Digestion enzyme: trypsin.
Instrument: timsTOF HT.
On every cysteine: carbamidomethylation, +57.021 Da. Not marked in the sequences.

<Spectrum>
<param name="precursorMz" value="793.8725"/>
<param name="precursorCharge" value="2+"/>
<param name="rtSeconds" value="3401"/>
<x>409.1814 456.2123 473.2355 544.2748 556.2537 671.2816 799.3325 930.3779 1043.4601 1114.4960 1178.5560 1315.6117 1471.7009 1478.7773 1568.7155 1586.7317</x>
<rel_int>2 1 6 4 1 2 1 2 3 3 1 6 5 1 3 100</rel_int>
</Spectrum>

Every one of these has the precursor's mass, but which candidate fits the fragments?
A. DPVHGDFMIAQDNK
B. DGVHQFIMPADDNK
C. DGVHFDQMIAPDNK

Candidate C. b and y ions matched in the spectrum: 1 for A, 4 for B and 12 for C.

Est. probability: 99%
Peak labels: 409.1814 = b4; 456.2123 = y4-NH3; 473.2355 = y4; 544.2748 = y5; 556.2537 = b5; 671.2816 = b6; 799.3325 = b7; 930.3779 = b8; 1043.4601 = b9; 1114.4960 = b10; 1178.5560 = y10; 1315.6117 = y11; 1471.7009 = y13; 1586.7317 = precursor